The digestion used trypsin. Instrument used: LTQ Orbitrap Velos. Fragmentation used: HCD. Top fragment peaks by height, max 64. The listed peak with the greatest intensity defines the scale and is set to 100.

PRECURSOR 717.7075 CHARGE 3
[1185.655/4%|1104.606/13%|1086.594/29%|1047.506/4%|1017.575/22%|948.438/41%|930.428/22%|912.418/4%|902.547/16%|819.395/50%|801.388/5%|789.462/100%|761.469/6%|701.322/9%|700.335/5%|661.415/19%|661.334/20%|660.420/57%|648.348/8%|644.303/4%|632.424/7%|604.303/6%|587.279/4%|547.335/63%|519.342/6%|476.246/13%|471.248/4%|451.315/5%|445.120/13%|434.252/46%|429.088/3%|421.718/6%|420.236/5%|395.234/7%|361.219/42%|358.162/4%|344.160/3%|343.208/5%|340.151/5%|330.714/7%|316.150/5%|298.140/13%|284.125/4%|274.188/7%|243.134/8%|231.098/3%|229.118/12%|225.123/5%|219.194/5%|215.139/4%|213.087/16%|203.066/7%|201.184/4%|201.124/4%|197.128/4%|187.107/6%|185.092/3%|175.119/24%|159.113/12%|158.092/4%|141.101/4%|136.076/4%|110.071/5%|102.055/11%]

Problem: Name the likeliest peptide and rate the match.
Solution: [iTRAQ8plex]-ELLELDSVETGGQDSVR - near certain, 99%

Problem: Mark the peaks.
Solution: {"102.055": "Imm-E", "158.092": "y1-NH3", "159.113": "internal-SV-CO", "175.119": "y1", "187.107": "internal-SV", "201.124": "internal-LD-CO", "203.066": "internal-DS", "213.087": "internal-ET-H2O", "215.139": "internal-LE-CO", "225.123": "internal-LE-H2O", "229.118": "internal-LD", "231.098": "internal-ET", "243.134": "internal-LE", "274.188": "y2", "298.140": "internal-LDS-H2O", "316.150": "internal-LDS", "340.151": "internal-ELD-H2O", "343.208": "y3-H2O", "344.160": "internal-TGGQ", "358.162": "internal-ELD", "361.219": "y3", "434.252": "b1", "471.248": "internal-LELD", "476.246": "y4", "519.342": "a2", "547.335": "b2", "587.279": "y5-NH3", "604.303": "y5", "632.424": "a3", "644.303": "y6-NH3", "660.420": "b3", "661.415": "b3 iso1", "700.335": "y7-H2O", "701.322": "y7-NH3", "761.469": "a4", "789.462": "b4", "801.388": "y8-H2O", "819.395": "y8", "902.547": "b5", "930.428": "y9-H2O", "948.438": "y9", "1017.575": "b6", "1047.506": "y10", "1086.594": "b7-H2O", "1104.606": "b7", "1185.655": "b8-H2O"}

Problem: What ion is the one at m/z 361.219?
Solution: Assignment for m/z 361.219: y3, i.e. the last 3 residues (SVR), charge 1+.

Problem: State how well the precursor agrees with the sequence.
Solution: With a calculated m/z of 717.7076, the error comes to -0.1 ppm.

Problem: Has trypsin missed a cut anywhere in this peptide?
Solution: Zero missed sites.

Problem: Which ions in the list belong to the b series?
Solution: b1, b2, b3, b4, b5, b6 and b7.